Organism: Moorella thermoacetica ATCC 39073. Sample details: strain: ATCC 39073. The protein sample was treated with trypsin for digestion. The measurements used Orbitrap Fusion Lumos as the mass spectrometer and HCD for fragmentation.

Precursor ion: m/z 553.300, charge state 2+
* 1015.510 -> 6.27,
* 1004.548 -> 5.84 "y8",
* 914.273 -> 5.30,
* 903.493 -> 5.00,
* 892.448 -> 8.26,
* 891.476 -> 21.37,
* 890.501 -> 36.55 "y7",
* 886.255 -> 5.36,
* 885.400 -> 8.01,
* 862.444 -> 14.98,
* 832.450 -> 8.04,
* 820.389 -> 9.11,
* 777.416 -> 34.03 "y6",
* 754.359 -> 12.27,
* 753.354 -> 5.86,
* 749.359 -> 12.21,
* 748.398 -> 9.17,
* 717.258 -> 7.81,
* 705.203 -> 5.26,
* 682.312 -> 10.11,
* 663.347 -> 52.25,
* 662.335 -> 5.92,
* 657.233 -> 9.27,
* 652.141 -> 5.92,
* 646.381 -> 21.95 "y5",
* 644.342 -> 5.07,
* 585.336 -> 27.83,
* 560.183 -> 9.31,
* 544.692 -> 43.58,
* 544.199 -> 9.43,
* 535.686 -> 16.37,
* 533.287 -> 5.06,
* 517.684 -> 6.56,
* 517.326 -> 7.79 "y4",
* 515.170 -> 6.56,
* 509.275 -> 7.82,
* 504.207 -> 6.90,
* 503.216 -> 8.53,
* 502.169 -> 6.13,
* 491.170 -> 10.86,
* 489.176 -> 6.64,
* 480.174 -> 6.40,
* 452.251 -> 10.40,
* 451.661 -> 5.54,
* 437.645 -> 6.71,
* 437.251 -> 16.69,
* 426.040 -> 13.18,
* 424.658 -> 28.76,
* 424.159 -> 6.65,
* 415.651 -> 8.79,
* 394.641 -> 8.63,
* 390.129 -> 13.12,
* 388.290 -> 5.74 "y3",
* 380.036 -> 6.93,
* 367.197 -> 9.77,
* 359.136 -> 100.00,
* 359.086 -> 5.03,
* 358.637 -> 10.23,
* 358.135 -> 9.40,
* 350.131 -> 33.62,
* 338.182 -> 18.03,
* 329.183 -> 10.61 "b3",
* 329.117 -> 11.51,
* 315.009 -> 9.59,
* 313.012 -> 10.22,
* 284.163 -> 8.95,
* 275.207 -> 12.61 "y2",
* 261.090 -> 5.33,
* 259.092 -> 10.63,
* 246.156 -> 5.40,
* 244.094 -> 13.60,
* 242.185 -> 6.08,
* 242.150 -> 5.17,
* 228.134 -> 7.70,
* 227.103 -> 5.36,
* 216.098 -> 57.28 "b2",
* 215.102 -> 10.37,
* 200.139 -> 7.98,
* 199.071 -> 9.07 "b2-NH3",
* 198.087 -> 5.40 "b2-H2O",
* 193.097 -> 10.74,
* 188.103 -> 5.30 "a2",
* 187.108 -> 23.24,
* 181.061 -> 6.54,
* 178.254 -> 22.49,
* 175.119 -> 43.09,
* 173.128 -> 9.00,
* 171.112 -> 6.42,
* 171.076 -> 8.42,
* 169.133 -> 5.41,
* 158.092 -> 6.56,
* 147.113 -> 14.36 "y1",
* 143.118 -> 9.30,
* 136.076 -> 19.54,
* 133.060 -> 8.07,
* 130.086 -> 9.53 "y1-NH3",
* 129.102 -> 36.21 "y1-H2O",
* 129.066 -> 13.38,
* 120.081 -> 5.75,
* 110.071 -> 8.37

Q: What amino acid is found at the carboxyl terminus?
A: K, that is, lysine.

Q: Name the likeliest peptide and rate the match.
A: TNLMEELKK 99%

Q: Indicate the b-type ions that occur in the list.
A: b2 and b3.

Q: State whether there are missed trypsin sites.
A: Uncut after K8; total 1.

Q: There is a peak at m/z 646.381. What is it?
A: The peak at m/z 646.381 is the ion y5, which here means the last 5 residues (EELKK), charge 1+.